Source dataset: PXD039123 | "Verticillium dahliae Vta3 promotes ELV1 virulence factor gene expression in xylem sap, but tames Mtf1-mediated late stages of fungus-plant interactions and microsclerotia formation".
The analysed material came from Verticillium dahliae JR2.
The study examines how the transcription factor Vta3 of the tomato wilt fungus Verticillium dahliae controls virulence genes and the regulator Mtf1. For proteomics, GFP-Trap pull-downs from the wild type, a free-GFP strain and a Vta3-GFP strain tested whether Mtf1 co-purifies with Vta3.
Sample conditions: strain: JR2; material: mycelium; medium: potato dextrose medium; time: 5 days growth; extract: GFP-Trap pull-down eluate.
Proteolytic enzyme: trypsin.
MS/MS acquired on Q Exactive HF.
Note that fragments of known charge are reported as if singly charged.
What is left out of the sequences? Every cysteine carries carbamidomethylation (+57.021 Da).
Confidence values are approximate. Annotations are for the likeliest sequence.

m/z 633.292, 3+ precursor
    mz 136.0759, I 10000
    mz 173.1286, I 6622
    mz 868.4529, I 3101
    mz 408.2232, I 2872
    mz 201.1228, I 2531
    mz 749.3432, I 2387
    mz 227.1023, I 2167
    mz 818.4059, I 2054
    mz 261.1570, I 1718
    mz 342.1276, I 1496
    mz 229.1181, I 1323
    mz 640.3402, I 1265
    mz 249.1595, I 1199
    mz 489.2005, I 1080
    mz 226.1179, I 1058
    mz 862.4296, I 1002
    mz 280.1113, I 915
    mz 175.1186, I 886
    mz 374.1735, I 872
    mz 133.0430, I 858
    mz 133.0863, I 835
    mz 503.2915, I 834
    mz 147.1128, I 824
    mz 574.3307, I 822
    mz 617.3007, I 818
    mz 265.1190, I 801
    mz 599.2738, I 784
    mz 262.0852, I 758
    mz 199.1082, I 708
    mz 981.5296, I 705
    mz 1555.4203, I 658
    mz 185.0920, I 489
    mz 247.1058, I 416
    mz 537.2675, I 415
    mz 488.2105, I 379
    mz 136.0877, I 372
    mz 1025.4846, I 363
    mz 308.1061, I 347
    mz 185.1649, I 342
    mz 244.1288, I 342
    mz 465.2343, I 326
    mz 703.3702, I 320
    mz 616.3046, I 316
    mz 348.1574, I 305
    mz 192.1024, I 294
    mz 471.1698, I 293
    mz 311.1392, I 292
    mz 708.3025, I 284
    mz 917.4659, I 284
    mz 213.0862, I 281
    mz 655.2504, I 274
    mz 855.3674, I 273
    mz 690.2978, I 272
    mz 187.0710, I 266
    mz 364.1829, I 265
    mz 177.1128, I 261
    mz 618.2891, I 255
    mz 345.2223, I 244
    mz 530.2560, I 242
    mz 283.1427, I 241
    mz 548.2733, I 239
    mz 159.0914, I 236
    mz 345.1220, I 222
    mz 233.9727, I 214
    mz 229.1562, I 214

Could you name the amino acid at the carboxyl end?
K (lysine).

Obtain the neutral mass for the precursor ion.
Using (m/z − 1.00728) × 3, the mass is 1896.854 Da.

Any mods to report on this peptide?
The answer is no.

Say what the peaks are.
147.1128 = y1 +K, 261.1570 = y2 +N, 408.2232 = y3 +F, 537.2675 = y4 +E, 749.3432 = y6 +DP, 862.4296 = y7 +I, 1025.4846 = y8 +Y, 201.1228 = b2 +SL, 364.1829 = b3 +Y, 465.2343 = b4 +T, 244.1288 = y2-17, 616.3046 = y5-18, 617.3007 = y5-17, 548.2733 = b5-18, 708.3025 = b6-18, 855.3674 = b7-18, 173.1286 = a2, 185.0920 = int DP-28, 199.1082 = int PE-28, 213.0862 = int DP, 227.1023 = int PE, 229.1181 = int ID, 247.1058 = int YT-18, 262.0852 = int TC, 265.1190 = int YT, 280.1113 = int CF-28, 283.1427 = int FY-28, 308.1061 = int CF, 311.1392 = int FY, 342.1276 = int DPE, 374.1735 = int PEF, 471.1698 = int CFY, 488.2105 = int PEFN, 489.2005 = int DPEF, 133.0430 = imm C(cam), 136.0759 = imm Y

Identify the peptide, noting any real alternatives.
1. SLYTTCFYIDPEFNK (99%)

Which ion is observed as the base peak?
Peak at m/z 136.0759, assigned imm Y: the immonium ion of tyrosine.

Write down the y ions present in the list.
y1, y2, y3, y4, y6, y7 and y8.

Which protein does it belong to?
Eukaryotic translation initiation factor 3 subunit A (TIF32, A0A2J8DT56), residues 566 to 580.